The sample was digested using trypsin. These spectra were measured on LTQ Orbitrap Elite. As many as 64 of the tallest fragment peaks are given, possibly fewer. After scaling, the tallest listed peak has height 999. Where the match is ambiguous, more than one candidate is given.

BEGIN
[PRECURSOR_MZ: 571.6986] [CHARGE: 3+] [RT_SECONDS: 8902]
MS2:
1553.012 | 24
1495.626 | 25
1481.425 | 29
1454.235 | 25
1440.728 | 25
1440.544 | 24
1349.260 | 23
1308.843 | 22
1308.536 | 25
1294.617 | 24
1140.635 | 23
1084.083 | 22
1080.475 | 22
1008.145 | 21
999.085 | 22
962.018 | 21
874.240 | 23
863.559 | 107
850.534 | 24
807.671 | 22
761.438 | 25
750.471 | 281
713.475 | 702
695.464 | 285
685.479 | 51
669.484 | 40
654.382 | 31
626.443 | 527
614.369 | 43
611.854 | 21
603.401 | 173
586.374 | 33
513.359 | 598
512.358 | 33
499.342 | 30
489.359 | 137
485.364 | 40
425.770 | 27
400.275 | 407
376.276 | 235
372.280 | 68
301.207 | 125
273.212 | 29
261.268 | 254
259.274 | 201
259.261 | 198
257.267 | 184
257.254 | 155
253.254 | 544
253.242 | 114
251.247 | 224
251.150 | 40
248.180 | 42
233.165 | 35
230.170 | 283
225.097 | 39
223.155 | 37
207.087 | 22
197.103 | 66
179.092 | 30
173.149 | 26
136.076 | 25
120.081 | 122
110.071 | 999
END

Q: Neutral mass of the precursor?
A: 1712.074 Da [(m/z − 1.00728) × 3].

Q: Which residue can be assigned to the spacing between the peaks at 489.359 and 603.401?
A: It works out to 114.042, which fits asparagine (N) (residue mass 114.043).

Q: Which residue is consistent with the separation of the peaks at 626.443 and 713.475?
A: Here the gap is 87.032, a match for serine (S) with its residue mass of 87.032.

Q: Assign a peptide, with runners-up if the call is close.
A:
1. [+229.1629]-AVIISHLFNLK[+229.1629], 99%

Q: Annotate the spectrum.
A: 110.071 Imm-H | 120.081 Imm-F | 197.103 int. SH-CO | 207.087 int. SH-H2O | 223.155 int. HL-CO | 225.097 int. SH | 230.170 tag ion | 251.150 int. HL | 273.212 a_1+ | 301.207 b_1+ | 372.280 a_2+ | 376.276 y_1+ | 400.275 b_2+ | 425.770 b_6++ | 485.364 a_3+ | 489.359 y_2+ | 513.359 b_3+ | 586.374 y_3-NH3+ | 603.401 y_3+ | 626.443 b_4+ | 685.479 a_5+ | 695.464 b_5-H2O+ | 713.475 b_5+ | 750.471 y_4+ | 850.534 b_6+ | 863.559 y_5+

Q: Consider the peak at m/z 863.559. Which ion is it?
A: At m/z 863.559 the ion is y_5+, which denotes the last 5 residues (LFNLK), charge 1+.

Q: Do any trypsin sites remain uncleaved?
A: None were missed.

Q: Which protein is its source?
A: NUP160 C-terminal TPR domain-containing protein (MGAL_10B092135, A0A8B6EZZ9), residues 30 to 40.

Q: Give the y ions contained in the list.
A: y1, y2, y3, y4 and y5.